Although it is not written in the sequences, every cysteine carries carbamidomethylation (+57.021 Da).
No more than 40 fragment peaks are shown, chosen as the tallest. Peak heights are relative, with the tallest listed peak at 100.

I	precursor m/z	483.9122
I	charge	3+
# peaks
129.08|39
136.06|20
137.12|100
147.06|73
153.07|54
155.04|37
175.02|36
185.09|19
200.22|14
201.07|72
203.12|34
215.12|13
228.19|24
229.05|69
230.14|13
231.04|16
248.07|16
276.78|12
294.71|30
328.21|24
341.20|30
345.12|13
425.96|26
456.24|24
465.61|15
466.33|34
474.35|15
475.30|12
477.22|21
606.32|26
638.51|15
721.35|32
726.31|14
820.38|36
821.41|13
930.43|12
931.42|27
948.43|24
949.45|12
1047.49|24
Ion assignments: 137.12: y1-H2O | 147.06: a2 | 155.04: y1 | 175.02: b2 | 820.38: y7 | 721.35: y6 | 341.20: y3 | 931.42: y8-NH3 | 425.96: y11+++ | 606.32: y5 | 948.43: y8 | 1047.49: y9 | 477.22: y4 | 638.51: y11++ | 821.41: y7 isotope | 930.43: y8-H2O | 949.45: y8 isotope
Interpretation: SSPMVQVDEK[Label:13C(6)15N(2)]GEK[Label:13C(6)15N(2)], probability 99%
Formula: C47[13C]12H100N12[15N]4O23S
Precursor error: -0.3 ppm
Explained intensity: 48%
Bond coverage: 9 of 12
Organism: Homo sapiens
Neutral mass: 1448.715 Da
Order taken from the database: P3-M4, G11-E12

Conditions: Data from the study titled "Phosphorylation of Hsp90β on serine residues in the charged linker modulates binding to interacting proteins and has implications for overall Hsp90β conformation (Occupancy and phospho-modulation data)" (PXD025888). Source species: Homo sapiens. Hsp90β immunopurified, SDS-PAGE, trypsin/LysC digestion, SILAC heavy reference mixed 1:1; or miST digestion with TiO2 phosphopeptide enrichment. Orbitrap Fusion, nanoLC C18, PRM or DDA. MS used: Orbitrap Fusion. Fragment tolerance: 0.5 m/z.